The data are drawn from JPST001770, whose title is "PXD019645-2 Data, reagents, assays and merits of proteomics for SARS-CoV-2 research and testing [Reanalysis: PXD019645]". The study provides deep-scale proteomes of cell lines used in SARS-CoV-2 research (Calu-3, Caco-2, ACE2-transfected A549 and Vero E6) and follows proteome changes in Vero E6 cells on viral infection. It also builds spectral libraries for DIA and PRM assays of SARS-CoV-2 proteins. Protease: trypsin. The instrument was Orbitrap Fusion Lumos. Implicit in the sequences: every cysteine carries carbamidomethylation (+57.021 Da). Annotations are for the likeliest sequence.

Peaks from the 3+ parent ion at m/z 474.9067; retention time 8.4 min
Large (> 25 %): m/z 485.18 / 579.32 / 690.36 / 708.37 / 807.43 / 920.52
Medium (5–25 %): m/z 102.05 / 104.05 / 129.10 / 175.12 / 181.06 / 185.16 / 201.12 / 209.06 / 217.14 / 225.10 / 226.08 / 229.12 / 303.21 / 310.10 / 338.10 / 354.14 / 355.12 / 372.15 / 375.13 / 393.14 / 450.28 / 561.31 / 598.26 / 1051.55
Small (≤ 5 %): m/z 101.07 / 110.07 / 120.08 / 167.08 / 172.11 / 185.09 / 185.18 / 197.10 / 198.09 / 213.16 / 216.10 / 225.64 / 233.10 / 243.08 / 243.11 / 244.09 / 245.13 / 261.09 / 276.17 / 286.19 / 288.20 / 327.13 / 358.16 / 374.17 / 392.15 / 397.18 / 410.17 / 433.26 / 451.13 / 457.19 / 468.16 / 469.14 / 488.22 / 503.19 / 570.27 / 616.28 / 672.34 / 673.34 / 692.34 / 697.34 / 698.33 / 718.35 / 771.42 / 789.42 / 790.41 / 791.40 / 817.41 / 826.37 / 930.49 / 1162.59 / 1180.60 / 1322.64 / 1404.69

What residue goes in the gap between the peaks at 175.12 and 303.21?
Difference 128.09, in line with lysine (K) (residue mass 128.09).

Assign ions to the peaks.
{"y1": 175.12, "y2": 303.21, "y3": 450.28, "y3 2+": 225.64, "y4": 579.32, "y5": 708.37, "y6": 807.43, "y7": 920.52, "y8": 1051.55, "y9": 1180.60, "b2": 243.11, "b3": 372.15, "b4": 503.19, "b5": 616.28, "y2-NH3": 286.19, "y3-NH3": 433.26, "y4-H2O": 561.31, "y5-H2O": 690.36, "y6-H2O": 789.42, "y6-NH3": 790.41, "y9-H2O": 1162.59, "b2-H2O": 225.10, "b2-NH3": 226.08, "b3-H2O": 354.14, "b3-NH3": 355.12, "b4-H2O": 485.18, "b5-H2O": 598.26, "b6-H2O": 697.34, "b7-H2O": 826.37, "a1": 101.07, "IV-CO internal": 185.16, "VE-CO internal": 201.12, "IV internal": 213.16, "NE-CO internal": 216.10, "MI-CO internal": 217.14, "VE internal": 229.12, "EM-CO internal": 233.10, "EM-H2O internal": 243.08, "NE internal": 244.09, "MI internal": 245.13, "EM internal": 261.09, "FK internal": 276.17, "VEE internal": 358.16, "EMI internal": 374.17, "NEM internal": 375.13, "NEMI internal": 488.22, "immonium E": 102.05, "immonium M": 104.05, "immonium F": 120.08}

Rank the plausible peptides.
QNEMIVEEFKR (prob. 85%); QNEMLVEEFKR (prob. 10%)

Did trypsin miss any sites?
The peptide has 1, after K10.

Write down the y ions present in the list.
y1, y2, y3, y4, y5, y6, y7, y8 and y9.